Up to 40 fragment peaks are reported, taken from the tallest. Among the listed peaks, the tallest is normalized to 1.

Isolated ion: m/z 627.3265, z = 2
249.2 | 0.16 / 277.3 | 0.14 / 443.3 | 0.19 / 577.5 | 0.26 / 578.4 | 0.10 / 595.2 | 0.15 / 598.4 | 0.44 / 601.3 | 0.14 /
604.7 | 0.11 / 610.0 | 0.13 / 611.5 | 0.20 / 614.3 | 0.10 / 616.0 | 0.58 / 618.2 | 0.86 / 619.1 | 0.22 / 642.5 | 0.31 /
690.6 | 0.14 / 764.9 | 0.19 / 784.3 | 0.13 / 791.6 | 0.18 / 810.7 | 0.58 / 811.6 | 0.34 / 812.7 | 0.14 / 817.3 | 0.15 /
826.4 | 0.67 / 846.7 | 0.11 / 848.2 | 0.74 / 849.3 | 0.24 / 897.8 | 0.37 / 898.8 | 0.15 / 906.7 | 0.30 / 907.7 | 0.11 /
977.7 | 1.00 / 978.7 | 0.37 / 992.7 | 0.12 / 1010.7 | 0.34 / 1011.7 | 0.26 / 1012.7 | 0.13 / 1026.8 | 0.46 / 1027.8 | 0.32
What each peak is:
- 577.5: y_5
- 690.6: y_6 +L
- 791.6: y_7 +T
- 906.7: y_8 +D
- 977.7: y_9 +A
- 277.3: b_2 +YL
- 1010.7: b_9
- 992.7: b_9-H2O
- 249.2: a_2
- 618.2: precursor-H2O++
- 578.4: y_5 M+1
- 907.7: y_8 M+1
- 978.7: y_9 M+1
- 1011.7: b_9 M+1
Peptide matches:
* YLADTLSM(+15.99)VPK, high
PTMs: oxidation on M8
Chemical formula: C56H92N12O18S
Calculated monoisotopic mass: 1252.6373 Da
Mass error: +0.9 ppm
Explained intensity: 37%
From protein: Eukaryotic translation initiation factor 3 subunit F (SELMODRAFT_127524, D8QX02)
Protein positions: 221-231
Species: Selaginella moellendorffii
Order not fixed by the main ion series: Y1-L2, S7-V9, P10-K11

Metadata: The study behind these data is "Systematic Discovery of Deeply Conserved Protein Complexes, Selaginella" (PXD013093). The sample comes from Selaginella moellendorffii. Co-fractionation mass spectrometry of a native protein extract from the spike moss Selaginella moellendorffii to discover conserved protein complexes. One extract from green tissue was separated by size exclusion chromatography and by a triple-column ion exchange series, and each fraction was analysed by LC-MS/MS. Sample details: run type: fraction series; material: green tissue; extract: native protein extract, size exclusion chromatography; fraction: SEC fraction 04. The enzyme used for digestion was trypsin. Instrument used: Orbitrap Fusion Lumos. Fragment tolerance: 0.5 m/z.